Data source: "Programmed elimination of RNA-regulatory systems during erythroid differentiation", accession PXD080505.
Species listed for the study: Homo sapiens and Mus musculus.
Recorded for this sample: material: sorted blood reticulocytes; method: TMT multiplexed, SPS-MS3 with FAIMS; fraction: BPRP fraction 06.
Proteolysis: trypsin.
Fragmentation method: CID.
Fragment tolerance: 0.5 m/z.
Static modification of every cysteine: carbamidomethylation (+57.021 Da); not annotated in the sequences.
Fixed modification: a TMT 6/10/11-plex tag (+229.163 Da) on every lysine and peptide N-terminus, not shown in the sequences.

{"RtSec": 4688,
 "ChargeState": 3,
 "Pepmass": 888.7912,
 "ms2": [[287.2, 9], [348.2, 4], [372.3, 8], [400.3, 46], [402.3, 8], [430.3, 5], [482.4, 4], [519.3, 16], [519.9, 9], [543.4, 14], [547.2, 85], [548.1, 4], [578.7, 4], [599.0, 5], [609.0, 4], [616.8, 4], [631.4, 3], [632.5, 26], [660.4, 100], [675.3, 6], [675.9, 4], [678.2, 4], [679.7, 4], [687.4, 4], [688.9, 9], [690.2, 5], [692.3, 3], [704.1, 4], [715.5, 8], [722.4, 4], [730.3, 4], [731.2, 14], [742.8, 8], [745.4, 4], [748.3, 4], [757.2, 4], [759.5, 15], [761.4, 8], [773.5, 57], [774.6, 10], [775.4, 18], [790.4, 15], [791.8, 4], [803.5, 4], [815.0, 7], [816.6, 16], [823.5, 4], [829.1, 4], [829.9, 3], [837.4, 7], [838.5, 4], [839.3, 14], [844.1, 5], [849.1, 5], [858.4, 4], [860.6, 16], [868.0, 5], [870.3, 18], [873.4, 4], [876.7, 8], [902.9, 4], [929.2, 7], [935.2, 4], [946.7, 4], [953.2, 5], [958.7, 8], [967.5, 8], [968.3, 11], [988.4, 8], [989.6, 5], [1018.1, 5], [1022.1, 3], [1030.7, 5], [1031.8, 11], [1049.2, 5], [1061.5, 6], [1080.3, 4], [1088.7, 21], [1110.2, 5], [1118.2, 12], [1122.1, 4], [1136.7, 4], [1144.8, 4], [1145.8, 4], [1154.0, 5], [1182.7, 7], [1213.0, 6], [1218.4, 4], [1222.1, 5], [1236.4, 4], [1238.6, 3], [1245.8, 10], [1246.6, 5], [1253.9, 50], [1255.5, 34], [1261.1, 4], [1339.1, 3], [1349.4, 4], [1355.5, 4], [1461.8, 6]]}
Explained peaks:
860.6	y5
1461.8	y10
839.3	y12 2+
1061.5	y16 2+
1118.2	y17 2+
1182.7	y18 2+
543.4	b3
988.4	b7
1031.8	b16 2+
1088.7	b17 2+
989.6	b7 iso1
Best match: AEITSQESQISSYEEELLK plus a sodium ion in place of a proton (+21.982 Da), site not determined
Assignment confidence: 0.30
Next best: other 0.70
Neutral mass: 2663.352 Da